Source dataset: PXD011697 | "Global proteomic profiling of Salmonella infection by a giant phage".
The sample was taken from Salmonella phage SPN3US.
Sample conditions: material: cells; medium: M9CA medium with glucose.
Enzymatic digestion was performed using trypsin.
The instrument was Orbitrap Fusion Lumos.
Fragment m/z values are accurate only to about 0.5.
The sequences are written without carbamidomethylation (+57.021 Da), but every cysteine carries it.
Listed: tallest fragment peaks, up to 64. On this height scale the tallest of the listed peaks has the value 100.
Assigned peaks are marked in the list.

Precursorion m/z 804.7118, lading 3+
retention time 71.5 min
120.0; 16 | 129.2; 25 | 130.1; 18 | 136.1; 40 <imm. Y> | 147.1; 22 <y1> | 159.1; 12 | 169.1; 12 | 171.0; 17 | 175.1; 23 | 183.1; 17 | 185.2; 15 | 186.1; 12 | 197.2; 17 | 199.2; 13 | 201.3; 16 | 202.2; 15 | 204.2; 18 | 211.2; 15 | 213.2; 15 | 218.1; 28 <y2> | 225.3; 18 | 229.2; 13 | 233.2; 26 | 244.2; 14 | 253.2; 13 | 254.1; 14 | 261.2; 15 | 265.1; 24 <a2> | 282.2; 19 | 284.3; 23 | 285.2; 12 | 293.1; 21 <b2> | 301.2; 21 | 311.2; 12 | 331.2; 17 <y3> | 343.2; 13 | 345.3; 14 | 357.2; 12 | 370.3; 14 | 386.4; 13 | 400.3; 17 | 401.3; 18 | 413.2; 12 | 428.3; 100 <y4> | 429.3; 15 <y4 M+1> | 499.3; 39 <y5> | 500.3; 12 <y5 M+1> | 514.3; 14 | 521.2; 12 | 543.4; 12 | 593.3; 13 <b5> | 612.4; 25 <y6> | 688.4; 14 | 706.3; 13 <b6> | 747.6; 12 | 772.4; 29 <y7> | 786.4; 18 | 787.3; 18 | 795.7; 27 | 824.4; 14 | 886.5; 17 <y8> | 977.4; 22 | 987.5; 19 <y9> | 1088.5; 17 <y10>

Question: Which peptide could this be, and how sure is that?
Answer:
1. YEGQDIVSNASCTTNCLAPLAK, confident

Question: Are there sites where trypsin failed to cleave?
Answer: The peptide contains none.

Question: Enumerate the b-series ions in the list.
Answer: b2, b5 and b6.

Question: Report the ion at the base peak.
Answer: m/z 428.3 is due to y4, that is, the last 4 residues (PLAK), charge 1+.

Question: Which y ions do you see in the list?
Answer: y1, y2, y3, y4, y5, y6, y7, y8, y9 and y10.